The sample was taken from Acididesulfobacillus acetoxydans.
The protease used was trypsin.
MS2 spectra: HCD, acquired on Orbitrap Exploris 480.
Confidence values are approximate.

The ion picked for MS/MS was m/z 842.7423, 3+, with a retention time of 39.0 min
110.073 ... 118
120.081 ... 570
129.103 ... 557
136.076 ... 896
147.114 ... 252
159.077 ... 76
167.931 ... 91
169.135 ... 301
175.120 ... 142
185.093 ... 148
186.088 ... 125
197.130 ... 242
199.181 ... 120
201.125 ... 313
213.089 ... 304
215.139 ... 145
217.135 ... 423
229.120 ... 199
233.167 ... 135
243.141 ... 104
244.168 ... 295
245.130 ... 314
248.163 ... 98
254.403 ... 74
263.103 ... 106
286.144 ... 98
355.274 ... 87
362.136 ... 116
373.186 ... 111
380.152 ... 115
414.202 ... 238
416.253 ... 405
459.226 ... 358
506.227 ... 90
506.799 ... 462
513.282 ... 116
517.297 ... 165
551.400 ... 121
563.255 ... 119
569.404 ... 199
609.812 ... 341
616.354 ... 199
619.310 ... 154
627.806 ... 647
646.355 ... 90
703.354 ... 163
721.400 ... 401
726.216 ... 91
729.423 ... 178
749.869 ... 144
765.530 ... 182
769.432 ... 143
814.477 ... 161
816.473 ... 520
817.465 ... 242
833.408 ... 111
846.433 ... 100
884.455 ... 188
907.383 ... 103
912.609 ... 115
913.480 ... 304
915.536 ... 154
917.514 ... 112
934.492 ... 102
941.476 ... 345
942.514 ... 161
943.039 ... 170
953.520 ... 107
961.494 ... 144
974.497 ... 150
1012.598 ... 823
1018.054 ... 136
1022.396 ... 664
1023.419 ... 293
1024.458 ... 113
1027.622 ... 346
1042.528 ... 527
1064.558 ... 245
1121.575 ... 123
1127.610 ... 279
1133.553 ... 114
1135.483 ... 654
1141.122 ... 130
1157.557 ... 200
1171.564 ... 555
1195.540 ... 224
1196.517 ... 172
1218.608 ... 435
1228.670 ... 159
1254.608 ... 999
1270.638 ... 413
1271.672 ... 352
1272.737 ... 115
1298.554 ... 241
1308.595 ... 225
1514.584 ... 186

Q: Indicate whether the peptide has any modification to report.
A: No, none.

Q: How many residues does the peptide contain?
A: Residue count: 21.

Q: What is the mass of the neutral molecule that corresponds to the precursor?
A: Applying (m/z − 1.00728) × 3 yields 2525.205 Da.

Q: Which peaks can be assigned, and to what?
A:
147.114: y1 +K
244.168: y2 +P
616.354: y5 +MQL
729.423: y6 +L
816.473: y7 +S
915.536: y8 +V
1012.598: y9 +P
506.799: y9++
1127.610: y10 +D
1228.670: y11 +T
907.383: b7
1022.396: b8 +D
1135.483: b9 +I
1298.554: b10 +Y
129.103: y1-H2O
1133.553: y19-NH3++
120.081: F immonium
136.076: Y immonium

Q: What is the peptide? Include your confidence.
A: KDEEEFEDIYTDPVSLMQLPK [0.99]
Probable second peptide in the scan: ILKTIPVFDPFPDTGYGFTPATK, 3+, precursor 842.46. Ions: y2 248.163, b3 355.274, y4 416.253, b5 569.404, b7 765.530, y8 884.455, y9 941.476, b9 1027.622, y10 1042.528, y11 1157.557, y12 1254.608